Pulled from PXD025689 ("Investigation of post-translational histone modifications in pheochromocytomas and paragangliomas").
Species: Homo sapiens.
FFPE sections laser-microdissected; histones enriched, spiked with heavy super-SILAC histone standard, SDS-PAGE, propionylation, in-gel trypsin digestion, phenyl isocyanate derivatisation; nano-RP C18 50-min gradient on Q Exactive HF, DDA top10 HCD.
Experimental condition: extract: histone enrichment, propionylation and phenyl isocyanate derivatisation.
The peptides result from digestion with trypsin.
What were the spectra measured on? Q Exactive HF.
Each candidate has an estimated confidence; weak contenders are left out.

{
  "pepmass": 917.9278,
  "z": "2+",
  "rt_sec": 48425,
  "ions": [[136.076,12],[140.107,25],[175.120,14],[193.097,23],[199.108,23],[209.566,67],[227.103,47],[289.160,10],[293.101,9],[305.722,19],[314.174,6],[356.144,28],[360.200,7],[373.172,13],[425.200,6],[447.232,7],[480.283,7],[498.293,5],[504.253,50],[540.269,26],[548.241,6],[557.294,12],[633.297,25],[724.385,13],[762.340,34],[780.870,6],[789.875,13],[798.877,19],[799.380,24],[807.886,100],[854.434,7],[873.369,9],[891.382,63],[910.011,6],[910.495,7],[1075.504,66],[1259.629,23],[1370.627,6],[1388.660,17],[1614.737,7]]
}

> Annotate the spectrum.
{"y1 +R": 175.120, "y2 +N": 289.160, "y3 +A": 360.200, "y4 +S": 447.232, "y5 +G": 504.253, "y6 +E": 633.297, "y7 +E": 762.340, "y8 +E": 891.382, "y9 +K(+56.03)": 1075.504, "y10 +K(+56.03)": 1259.629, "y11 +E": 1388.660, "y13 2+ +PE": 807.886, "y8-H2O": 873.369, "y13-H2O 2+": 798.877, "y13-NH3 2+": 799.380, "b11-H2O": 1370.627, "a2": 193.097, "int PE-CO": 199.108, "int PE": 227.103, "int EK(+56.03)": 314.174, "int PEE": 356.144, "int EK(+56.03)K(+56.03)-H2O": 480.283, "int EK(+56.03)K(+56.03)": 498.293, "int PEEK(+56.03)": 540.269, "int PEEK(+56.03)K(+56.03)": 724.385, "Imm-Y": 136.076}

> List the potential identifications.
GYPEEK(+56.03)K(+56.03)EEEGSANR, very likely